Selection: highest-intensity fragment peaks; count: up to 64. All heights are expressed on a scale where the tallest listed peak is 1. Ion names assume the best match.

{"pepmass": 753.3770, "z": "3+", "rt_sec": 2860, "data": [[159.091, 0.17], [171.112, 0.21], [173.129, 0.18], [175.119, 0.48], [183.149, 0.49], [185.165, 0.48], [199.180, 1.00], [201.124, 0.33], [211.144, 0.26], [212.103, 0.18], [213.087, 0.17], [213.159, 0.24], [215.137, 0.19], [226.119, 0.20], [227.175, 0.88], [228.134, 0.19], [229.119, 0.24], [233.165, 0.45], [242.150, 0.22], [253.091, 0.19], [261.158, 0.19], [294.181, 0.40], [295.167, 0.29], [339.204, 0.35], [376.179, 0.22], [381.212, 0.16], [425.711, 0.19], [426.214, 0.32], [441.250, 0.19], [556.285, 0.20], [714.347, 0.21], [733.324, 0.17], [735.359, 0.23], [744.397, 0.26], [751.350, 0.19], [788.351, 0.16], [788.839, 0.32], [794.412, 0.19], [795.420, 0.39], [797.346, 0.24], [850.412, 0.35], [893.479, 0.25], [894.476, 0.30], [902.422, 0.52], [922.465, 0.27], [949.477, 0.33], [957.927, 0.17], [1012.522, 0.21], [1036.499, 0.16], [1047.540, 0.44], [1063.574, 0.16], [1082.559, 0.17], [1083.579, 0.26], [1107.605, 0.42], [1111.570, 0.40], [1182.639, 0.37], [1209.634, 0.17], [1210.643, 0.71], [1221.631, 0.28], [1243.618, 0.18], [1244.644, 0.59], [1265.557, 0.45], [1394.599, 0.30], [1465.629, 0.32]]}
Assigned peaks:
m/z 294.181: y2 +FK
m/z 441.250: y3 +F
m/z 714.347: y6 +SAD
m/z 1265.557: y12
m/z 1394.599: y13 +E
m/z 1465.629: y14 +A
m/z 733.324: y14++
m/z 797.346: y15++ +Q
m/z 902.422: y17++ +PI
m/z 227.175: b2 +II
m/z 1107.605: b11
m/z 788.351: y15-H2O++
m/z 788.839: y15-NH3++
m/z 957.927: y18-H2O++
m/z 199.180: a2
m/z 339.204: internal-PIQ
Candidate sequences:
* IIVEPIQAEGGDNHASADFFK (secure)
Mods: none; Formula: C101H152N26O33; Cleavages seen: 10 of 20; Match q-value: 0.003; Measured neutral mass: 2257.109 Da; Residues whose order the peaks leave open: V3-E4, P5-I6, D12-A15, S16-D18, F20-K21

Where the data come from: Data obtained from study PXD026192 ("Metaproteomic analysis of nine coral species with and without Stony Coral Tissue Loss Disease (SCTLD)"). Experimental condition: organism: Meandrina meandrites; material: coral nubbin (tissue with skeleton). The proteins had been digested by trypsin. The spectra were recorded on Orbitrap Fusion Lumos.